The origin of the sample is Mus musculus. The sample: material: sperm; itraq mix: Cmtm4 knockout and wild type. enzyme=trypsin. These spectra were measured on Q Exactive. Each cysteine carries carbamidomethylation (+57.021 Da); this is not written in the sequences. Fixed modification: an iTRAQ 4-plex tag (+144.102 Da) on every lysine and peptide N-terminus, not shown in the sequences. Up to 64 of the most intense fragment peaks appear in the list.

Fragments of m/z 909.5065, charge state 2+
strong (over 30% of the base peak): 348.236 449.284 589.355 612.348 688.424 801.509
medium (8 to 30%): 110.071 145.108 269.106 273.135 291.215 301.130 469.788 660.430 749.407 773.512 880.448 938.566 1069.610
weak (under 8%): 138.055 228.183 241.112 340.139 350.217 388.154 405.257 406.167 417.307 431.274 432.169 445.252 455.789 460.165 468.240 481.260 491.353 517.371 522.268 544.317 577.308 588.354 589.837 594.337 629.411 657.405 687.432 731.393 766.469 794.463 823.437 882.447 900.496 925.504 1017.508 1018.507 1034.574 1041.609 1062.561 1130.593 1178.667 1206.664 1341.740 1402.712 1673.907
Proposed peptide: KGDVLHMHYTGK
Reliability: high
Lower-ranked matches: none close
Modified residues: only the fixed ones | Intensity explained: 83% | Bond coverage: 10 of 11 | Order not shown by the fragments: G2-D3
Identified fragments: y1 = 291.215 | y2 = 348.236 | y3 = 449.284 | y4 = 612.348 | y5 = 749.407 | y6 = 880.448 | y7 = 1017.508 | y8 = 1130.593 | b1 = 417.307 | b3 = 589.355 | b4 = 688.424 | b5 = 801.509 | b6 = 938.566 | b6(2+) = 469.788 | b7 = 1069.610 | b8 = 1206.664 | y3-H2O = 431.274 | y4-H2O = 594.337 | y5-H2O = 731.393 | a4 = 660.430 | a5 = 773.512 | a7 = 1041.609 | a8 = 1178.667 | parent-H2O(2+) = 900.496 | internal-HM-CO = 241.112 | internal-HM = 269.106 | internal-HY-CO = 273.135 | internal-HY = 301.130 | internal-VLH = 350.217 | internal-HMH = 406.167 | internal-MHY = 432.169 | internal-VLHM = 481.260 | imm(H) = 110.071 | intact tag = 145.108 | y7 M+1 = 1018.507